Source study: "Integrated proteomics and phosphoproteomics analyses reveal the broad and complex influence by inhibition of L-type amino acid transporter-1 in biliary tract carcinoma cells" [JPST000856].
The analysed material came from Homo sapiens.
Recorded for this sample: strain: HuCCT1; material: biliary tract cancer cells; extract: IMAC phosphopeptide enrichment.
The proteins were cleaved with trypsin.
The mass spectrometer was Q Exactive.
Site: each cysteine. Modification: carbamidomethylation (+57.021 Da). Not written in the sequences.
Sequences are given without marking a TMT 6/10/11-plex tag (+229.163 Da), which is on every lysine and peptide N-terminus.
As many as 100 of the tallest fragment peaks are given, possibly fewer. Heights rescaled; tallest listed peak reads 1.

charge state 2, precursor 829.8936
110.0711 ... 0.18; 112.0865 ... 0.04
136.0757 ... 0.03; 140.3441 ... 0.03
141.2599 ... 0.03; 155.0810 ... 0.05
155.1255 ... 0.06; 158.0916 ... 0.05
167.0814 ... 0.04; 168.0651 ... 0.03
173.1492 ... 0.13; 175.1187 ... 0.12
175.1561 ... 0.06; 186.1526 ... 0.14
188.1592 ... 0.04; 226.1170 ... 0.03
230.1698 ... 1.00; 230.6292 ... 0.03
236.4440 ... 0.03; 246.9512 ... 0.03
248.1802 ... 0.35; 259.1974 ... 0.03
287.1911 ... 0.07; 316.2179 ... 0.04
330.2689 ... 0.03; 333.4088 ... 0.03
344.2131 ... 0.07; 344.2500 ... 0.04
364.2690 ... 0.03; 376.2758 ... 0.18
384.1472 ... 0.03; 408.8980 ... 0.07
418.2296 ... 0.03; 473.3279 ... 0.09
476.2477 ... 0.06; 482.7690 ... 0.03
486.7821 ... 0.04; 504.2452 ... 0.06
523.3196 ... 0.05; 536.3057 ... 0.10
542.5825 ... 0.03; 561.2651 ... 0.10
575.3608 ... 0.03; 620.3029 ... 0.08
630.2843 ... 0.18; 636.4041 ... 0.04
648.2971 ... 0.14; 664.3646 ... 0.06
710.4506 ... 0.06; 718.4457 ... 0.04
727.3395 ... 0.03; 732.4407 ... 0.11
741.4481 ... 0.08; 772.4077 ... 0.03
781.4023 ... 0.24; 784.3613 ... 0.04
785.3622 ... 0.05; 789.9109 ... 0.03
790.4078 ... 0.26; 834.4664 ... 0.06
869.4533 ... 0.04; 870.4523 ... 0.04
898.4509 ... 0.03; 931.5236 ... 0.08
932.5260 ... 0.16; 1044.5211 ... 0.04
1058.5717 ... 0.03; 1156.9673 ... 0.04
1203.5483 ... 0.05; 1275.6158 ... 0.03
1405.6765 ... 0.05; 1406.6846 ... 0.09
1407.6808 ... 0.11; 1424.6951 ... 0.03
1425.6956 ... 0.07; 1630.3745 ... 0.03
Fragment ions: 376.2758 y_1; 536.3057 y_2; 664.3646 y_3; 834.4664 y_5; 931.5236 y_6; 287.1911 b_1; 344.2131 b_2; 504.2452 b_3; 561.2651 b_4; 630.2843 b_5-H3PO4; 727.3395 b_6-H3PO4; 784.3613 b_7-H3PO4; 259.1974 a_1; 316.2179 a_2; 476.2477 a_3; 230.1698 whole tag
Leading candidate: GGCGS[+79.9663]PGLQCK
P(correct): 99%
Modified residues: phosphorylation on S5; Formula: C59[13C]8H114N17[15N]2O23PS2; Calculated mass: 1657.7723 Da; Error: +0.2 ppm; Intensity explained: 35%; Backbone bonds with an ion: 9 of 10; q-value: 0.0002; Protein: Inactive tyrosine-protein kinase PRAG1 (PRAG1, Q86YV5); Organism: Homo sapiens; Residues the ladder does not order: G7-L8